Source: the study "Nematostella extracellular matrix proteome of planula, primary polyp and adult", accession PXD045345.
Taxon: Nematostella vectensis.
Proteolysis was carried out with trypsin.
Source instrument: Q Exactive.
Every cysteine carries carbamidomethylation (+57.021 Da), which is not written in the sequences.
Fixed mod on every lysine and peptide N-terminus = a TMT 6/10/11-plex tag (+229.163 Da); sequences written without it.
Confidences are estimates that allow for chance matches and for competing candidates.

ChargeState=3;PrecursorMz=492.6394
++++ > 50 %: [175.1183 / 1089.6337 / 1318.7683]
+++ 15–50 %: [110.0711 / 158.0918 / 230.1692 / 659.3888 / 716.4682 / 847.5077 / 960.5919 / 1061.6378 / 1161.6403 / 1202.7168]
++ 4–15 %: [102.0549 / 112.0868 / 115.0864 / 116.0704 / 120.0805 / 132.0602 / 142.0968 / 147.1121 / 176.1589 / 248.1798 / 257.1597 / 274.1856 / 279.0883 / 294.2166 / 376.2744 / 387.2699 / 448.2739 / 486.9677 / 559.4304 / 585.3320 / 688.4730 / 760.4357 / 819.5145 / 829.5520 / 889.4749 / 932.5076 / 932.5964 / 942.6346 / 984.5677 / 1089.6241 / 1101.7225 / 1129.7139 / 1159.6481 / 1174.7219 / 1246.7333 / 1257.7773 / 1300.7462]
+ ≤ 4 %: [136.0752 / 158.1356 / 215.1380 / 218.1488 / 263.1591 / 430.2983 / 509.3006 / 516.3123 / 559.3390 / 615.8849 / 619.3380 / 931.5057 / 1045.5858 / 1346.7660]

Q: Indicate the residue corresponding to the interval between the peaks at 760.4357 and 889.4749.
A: For a gap of 129.0392, the match is glutamate (E), with residue mass 129.0426.

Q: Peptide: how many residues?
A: A total of 8 residues.

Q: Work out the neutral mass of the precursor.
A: Result 1474.896 Da; calc: (m/z − 1.00728) × 3.

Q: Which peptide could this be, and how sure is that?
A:
#1 KEMLEIVR	near certain, 99%

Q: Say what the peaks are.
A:
mz,ion
175.12,y(1)
274.19,y(2)
387.27,y(3)
516.31,y(4)
760.44,y(6)
889.47,y(7)
294.22,b(1)++
716.47,b(2)
847.51,b(3)
960.59,b(4)
1089.63,b(5)
1202.72,b(6)
158.09,y(1)-NH3
257.16,y(2)-NH3
559.43,a(1)
688.47,a(2)
819.51,a(3)
932.60,a(4)
1061.64,a(5)
1174.72,a(6)
102.05,imm. E
112.09,imm. R-NH3
230.17,tag ion

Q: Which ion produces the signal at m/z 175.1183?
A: The peak at m/z 175.1183 belongs to y(1), i.e. the last residue (R), charge 1+.

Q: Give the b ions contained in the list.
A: b1, b2, b3, b4, b5 and b6.

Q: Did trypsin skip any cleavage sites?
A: Cleavage did not occur after K1; the total is 1.

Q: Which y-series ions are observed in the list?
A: y1, y2, y3, y4, y6 and y7.